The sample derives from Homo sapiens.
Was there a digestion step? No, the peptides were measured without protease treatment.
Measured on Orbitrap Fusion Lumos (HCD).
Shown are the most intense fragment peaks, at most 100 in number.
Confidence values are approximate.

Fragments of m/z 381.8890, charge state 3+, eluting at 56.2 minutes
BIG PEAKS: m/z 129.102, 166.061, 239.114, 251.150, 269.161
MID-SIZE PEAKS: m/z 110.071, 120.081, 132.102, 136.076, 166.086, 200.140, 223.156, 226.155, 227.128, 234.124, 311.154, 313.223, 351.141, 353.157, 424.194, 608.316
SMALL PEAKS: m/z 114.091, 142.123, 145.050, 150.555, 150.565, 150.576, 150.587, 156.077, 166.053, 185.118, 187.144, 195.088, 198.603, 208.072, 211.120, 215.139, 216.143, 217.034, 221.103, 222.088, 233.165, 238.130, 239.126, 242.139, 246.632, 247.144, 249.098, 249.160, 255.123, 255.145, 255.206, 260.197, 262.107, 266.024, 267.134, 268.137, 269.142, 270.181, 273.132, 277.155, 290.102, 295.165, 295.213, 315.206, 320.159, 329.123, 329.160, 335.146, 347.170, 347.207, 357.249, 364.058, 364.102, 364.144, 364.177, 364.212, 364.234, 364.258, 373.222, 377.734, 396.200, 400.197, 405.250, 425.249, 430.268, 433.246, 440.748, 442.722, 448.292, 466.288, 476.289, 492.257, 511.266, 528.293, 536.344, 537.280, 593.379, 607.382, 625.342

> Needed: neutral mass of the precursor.
Result 1142.645 Da; calc: (m/z − 1.00728) × 3.

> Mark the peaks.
[(132.102, "y1 +I"), (295.165, "y2 +Y"), (536.344, "y4 +KI"), (607.382, "y5 +A"), (239.114, "b2 +TH"), (353.157, "b3 +N"), (424.194, "b4 +A"), (537.280, "b5 +L"), (269.142, "b5²⁺"), (608.316, "b6 +A"), (425.249, "b8²⁺ +KI"), (114.091, "y1-H2O"), (277.155, "y2-H2O"), (221.103, "b2-H2O"), (335.146, "b3-H2O"), (211.120, "a2"), (396.200, "a4"), (313.223, "LAK internal"), (405.250, "KIY internal"), (476.289, "AKIY internal"), (110.071, "immonium H"), (136.076, "immonium Y")]

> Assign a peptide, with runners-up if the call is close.
THNALAKIYI
Conf.: 99%

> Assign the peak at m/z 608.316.
That peak, m/z 608.316, is b6: the first 6 residues (THNALA), charge 1+.

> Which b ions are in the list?
b2, b3, b4, b5, b6 and b8.

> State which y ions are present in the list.
y1, y2, y4 and y5.